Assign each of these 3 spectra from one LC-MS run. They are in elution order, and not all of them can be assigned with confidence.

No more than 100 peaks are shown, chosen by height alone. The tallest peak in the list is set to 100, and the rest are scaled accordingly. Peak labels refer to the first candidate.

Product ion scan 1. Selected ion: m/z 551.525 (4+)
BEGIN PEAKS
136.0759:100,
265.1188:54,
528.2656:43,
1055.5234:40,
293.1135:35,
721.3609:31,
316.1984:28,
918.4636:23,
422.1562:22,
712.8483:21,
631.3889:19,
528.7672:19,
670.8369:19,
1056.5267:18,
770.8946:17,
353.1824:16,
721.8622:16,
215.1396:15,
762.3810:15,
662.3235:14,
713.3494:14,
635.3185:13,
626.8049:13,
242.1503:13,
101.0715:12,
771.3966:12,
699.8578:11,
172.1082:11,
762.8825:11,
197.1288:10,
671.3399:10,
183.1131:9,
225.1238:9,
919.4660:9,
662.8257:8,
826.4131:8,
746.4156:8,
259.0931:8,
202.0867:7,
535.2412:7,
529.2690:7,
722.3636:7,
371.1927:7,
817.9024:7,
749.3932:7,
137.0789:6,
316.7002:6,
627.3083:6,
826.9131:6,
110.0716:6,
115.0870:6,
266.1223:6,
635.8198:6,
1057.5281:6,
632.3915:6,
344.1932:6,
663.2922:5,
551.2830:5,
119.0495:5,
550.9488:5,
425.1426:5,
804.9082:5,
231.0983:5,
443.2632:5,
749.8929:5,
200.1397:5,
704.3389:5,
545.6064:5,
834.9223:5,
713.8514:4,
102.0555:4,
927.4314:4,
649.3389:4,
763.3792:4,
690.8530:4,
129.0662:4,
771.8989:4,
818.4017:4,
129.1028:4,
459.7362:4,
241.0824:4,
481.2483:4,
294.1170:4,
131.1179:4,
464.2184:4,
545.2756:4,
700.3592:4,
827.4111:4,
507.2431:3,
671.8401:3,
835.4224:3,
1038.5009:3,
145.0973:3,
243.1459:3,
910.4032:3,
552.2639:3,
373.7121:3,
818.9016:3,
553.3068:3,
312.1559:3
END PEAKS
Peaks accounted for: [(101.0715, "immonium Q"), (102.0555, "immonium E"), (110.0716, "immonium H"), (129.0662, "internal AG"), (129.1028, "y1-H2O"), (136.0759, "immonium Y"), (137.0789, "immonium Y+i"), (231.0983, "internal EE-CO"), (241.0824, "internal EE-H2O"), (242.1503, "internal LQ"), (259.0931, "internal EE"), (265.1188, "a2"), (266.1223, "a2+i"), (293.1135, "b2"), (294.1170, "b2+i"), (316.1984, "y5^2"), (316.7002, "y5^2+i"), (344.1932, "y3-H2O"), (353.1824, "internal ELQ-H2O"), (371.1927, "internal ELQ"), (373.7121, "y6^2"), (422.1562, "b3"), (425.1426, "internal HGDD"), (459.7362, "y8^2"), (481.2483, "y13^3"), (507.2431, "a4"), (528.2656, "y9^2"), (528.7672, "y9^2+i"), (529.2690, "y9^2+2i"), (535.2412, "b4"), (626.8049, "y11-NH3^2"), (627.3083, "y11-NH3^2+i"), (631.3889, "y5"), (632.3915, "y5+i"), (635.3185, "y11^2"), (635.8198, "y11^2+i"), (662.3235, "y12-NH3^2"), (662.8257, "y12-NH3^2+i"), (663.2922, "b5"), (670.8369, "y12^2"), (671.3399, "y12^2+i"), (671.8401, "y12^2+2i"), (712.8483, "y13-NH3^2"), (713.3494, "y13-NH3^2+i"), (713.8514, "y13-NH3^2+2i"), (721.3609, "y13^2"), (721.8622, "y13^2+i"), (722.3636, "y13^2+2i"), (746.4156, "y6"), (770.8946, "y14^2"), (771.3966, "y14^2+i"), (771.8989, "y14^2+2i"), (826.4131, "y15-NH3^2"), (826.9131, "y15-NH3^2+i"), (827.4111, "y15-NH3^2+2i"), (834.9223, "y15^2"), (835.4224, "y15^2+i"), (918.4636, "y8"), (919.4660, "y8+i"), (1038.5009, "y9-NH3"), (1055.5234, "y9"), (1056.5267, "y9+i"), (1057.5281, "y9+2i")]
Rank 1: YEELQVTAGR(cit)HGDDLRNTK (high)

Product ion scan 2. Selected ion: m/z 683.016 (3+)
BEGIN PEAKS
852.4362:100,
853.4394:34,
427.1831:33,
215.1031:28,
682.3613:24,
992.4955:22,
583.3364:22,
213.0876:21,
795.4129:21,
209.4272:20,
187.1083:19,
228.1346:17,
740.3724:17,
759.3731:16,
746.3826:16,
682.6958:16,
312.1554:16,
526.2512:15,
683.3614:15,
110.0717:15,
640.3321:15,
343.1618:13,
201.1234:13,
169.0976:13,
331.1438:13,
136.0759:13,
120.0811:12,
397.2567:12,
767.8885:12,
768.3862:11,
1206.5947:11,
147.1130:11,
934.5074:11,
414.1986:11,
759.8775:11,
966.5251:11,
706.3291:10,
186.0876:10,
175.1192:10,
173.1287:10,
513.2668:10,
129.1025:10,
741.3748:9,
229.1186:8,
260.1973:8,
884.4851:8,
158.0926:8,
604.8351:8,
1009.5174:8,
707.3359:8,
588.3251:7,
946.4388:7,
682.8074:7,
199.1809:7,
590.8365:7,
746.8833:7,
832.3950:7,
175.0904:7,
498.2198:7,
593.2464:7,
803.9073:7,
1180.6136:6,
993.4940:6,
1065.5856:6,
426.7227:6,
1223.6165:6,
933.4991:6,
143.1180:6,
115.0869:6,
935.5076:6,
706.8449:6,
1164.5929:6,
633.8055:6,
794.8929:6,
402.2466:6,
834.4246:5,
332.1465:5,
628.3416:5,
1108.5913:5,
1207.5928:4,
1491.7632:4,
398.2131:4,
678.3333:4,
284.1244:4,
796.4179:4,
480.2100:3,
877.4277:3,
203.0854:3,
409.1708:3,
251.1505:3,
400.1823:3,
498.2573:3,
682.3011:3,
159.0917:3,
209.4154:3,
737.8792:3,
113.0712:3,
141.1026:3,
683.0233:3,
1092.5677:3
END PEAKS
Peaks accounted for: [(110.0717, "immonium H"), (129.1025, "y1-H2O"), (147.1130, "y1"), (159.0917, "immonium W"), (187.1083, "a2"), (215.1031, "b2"), (260.1973, "y2"), (284.1244, "internal APD"), (312.1554, "internal PDV"), (343.1618, "internal DIN"), (397.2567, "y3"), (398.2131, "y6^2"), (414.1986, "internal DINA"), (426.7227, "y7^2"), (427.1831, "internal PDVD"), (513.2668, "b5"), (526.2512, "internal PDVDV"), (583.3364, "y4"), (759.3731, "y13-NH3^2"), (759.8775, "y13-NH3^2+i"), (767.8885, "y13^2"), (768.3862, "y13^2+i"), (794.8929, "y14-NH3^2"), (795.4129, "y6"), (796.4179, "y6+i"), (834.4246, "y7-H2O"), (852.4362, "y7"), (853.4394, "y7+i"), (992.4955, "y8-NH3"), (993.4940, "y8-NH3+i"), (1009.5174, "y8"), (1108.5913, "y9"), (1206.5947, "y10-NH3"), (1207.5928, "y10-NH3+i"), (1223.6165, "y10")]
Rank 1: VDINAPDVDVR(cit)GPDWHLK (high)

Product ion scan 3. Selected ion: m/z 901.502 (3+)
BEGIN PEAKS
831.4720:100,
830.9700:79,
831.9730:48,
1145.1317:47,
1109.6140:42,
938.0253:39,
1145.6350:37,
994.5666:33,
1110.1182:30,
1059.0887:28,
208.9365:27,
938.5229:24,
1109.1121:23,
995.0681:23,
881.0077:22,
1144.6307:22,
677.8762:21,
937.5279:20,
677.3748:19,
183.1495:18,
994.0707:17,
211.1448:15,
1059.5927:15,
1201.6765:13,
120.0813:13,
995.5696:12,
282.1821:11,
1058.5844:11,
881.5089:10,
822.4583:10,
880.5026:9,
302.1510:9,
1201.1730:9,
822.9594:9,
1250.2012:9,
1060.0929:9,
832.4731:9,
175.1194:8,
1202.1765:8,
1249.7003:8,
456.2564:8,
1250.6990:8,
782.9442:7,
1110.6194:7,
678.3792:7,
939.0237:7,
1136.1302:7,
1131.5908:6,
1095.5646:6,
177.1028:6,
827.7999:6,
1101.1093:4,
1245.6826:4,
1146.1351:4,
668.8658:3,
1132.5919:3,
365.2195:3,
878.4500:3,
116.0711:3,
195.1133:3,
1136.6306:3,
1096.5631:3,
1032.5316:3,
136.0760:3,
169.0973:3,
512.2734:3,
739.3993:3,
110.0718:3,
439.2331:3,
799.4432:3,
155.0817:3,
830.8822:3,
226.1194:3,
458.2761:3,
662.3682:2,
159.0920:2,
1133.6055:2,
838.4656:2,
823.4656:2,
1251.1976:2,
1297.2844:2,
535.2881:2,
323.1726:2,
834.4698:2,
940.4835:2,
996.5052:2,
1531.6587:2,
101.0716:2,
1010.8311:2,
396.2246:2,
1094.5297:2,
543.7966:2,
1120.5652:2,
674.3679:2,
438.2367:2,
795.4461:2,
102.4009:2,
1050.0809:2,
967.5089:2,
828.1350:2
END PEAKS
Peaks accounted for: [(120.0813, "immonium F"), (175.1194, "y1"), (177.1028, "a2"), (282.1821, "internal PLA"), (302.1510, "b3"), (439.2331, "y4-NH3"), (456.2564, "y4"), (512.2734, "internal PLATQ(deam)"), (668.8658, "y12-NH3^2"), (677.3748, "y12^2"), (677.8762, "y12^2+i"), (678.3792, "y12^2+2i"), (799.4432, "y7"), (822.4583, "y15-NH3^2"), (822.9594, "y15-NH3^2+i"), (823.4656, "y15-NH3^2+2i"), (830.9700, "y15^2"), (831.4720, "y15^2+i"), (831.9730, "y15^2+2i"), (832.4731, "y15^2+3i"), (880.5026, "y16^2"), (937.5279, "y17^2"), (938.0253, "y17^2+i"), (938.5229, "y17^2+2i"), (939.0237, "y17^2+3i"), (994.0707, "y18^2"), (994.5666, "y18^2+i"), (995.0681, "y18^2+2i"), (995.5696, "y18^2+3i"), (1050.0809, "y19-NH3^2"), (1058.5844, "y19^2"), (1109.1121, "y20^2"), (1109.6140, "y20^2+i"), (1110.1182, "y20^2+2i"), (1110.6194, "y20^2+3i"), (1144.6307, "y21^2"), (1145.1317, "y21^2+i"), (1145.6350, "y21^2+2i"), (1146.1351, "y21^2+3i"), (1201.1730, "y22^2"), (1201.6765, "y22^2+i"), (1202.1765, "y22^2+2i"), (1249.7003, "y23^2"), (1250.2012, "y23^2+i"), (1250.6990, "y23^2+2i"), (1251.1976, "y23^2+3i")]
Rank 1: GFPLATQ(deam)LNVPPLPPRGFPFVPPSR (low); alternatively GFPLATQLN(deam)VPPLPPRGFPFVPPSR (low)
The peaks do not settle the modification site.

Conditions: The sample analysed here came from Homo sapiens. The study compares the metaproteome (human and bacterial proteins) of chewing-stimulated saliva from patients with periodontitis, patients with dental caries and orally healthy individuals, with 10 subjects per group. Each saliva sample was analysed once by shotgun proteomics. Sample details: material: stimulated saliva; extract: LysC and trypsin digest; method: nano-LC C18 reversed phase, Q Exactive HF, top12 DDA HCD. Enzyme used for proteolysis: trypsin. The technique used to fragment the peptides was HCD.